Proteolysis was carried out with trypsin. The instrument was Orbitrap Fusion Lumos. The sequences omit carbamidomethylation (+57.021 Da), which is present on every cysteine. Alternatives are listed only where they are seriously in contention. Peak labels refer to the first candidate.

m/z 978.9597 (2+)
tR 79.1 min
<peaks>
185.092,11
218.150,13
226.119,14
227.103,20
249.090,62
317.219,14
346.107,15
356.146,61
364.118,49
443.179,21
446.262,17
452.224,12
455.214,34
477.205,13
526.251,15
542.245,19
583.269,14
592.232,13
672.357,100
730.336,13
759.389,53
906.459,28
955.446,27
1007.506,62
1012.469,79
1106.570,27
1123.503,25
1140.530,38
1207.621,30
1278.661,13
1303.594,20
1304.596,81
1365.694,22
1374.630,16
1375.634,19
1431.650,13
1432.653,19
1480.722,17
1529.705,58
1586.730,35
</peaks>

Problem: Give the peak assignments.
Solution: 218.150 y2 +AK, 317.219 y3 +V, 446.262 y4 +E, 672.357 y6 +PE, 759.389 y7 +S, 906.459 y8 +F, 1007.506 y9 +T, 1106.570 y10 +V, 1207.621 y11 +T, 1278.661 y12 +A, 1365.694 y13 +S, 1480.722 y14 +D, 249.090 b2 +M(+15.99)T, 364.118 b3 +D, 477.205 b4 +L, 592.232 b5 +D, 185.092 b2-CH4SO, 346.107 b3-H2O, 227.103 int(PE), 356.146 int(PEE), 443.179 int(SPEE), 455.214 int(PEEV), 526.251 int(PEEVA)

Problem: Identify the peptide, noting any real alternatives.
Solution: M(+15.99)TDLDSATVTFSPEEVAK (99%)
Another precursor seems to contribute: DTGPGPGAYQGPQFMNYR, 2+, precursor 978.44. Ions: 452.224 y3, 583.269 y4, 730.336 y5, 955.446 y7, 1012.469 y8, 1140.530 y9, 1303.594 y10, 1374.630 y11, 1431.650 y12